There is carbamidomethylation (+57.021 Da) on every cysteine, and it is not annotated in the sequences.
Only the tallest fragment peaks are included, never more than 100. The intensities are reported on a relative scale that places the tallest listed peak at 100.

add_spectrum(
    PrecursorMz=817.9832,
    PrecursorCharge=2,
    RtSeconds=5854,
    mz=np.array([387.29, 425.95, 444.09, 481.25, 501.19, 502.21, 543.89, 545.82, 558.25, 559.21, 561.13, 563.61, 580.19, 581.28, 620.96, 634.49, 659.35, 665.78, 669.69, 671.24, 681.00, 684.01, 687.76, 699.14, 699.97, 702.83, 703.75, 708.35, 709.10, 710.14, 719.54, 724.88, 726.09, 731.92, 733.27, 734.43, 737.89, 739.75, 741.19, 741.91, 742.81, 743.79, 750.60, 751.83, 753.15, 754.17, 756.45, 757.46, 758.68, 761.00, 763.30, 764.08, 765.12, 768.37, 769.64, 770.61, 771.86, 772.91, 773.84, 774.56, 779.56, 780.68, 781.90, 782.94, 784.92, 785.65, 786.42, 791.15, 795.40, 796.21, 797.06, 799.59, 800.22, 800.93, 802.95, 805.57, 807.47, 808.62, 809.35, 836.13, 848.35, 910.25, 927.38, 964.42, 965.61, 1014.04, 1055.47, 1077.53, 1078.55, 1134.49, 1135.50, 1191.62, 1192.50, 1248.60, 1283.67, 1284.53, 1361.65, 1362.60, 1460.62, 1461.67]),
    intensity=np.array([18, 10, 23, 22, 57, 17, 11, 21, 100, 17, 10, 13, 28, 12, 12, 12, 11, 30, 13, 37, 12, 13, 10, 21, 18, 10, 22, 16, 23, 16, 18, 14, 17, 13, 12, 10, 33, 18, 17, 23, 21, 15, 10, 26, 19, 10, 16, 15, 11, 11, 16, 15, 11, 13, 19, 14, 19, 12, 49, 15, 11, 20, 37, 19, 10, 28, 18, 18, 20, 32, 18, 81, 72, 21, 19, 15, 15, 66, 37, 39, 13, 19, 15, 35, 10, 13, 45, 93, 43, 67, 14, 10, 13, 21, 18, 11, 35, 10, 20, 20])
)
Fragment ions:
387.29 → y3 +IVR
444.09 → y4 +G
501.19 → y5 +G
558.25 → y6 +G
671.24 → y7 +L
927.38 → y9 +QQ
1055.47 → y10 +Q
1283.67 → y12 +EV
481.25 → b4
580.19 → b5 +V
708.35 → b6 +Q
964.42 → b8 +QQ
1077.53 → b9 +L
1134.49 → b10 +G
1191.62 → b11 +G
1248.60 → b12 +G
1361.65 → b13 +I
808.62 → p-H2O^2
502.21 → y5 iso1
559.21 → y6 iso1
581.28 → b5 iso1
965.61 → b8 iso1
1078.55 → b9 iso1
1135.50 → b10 iso1
1284.53 → y12 iso1
1362.60 → b13 iso1
Peptide: [Delta:H(2)C(2)]-LVLEVQQQLGGGIVR (90%)
Mods: an acetaldehyde adduct on the N-terminus; Calculated mass: 1633.9515 Da; Order not fixed by the main ion series: L1-L3, V14-R15

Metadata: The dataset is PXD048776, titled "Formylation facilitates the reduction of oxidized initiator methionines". Source organism: Escherichia coli. Recorded for this sample: method: C18 nanoLC, Orbitrap Fusion Lumos, positive mode, DDA CID. Protein digestion was performed with trypsin. For these spectra the fragmentation method was CID. MS2 resolution: low (0.5 m/z tolerance).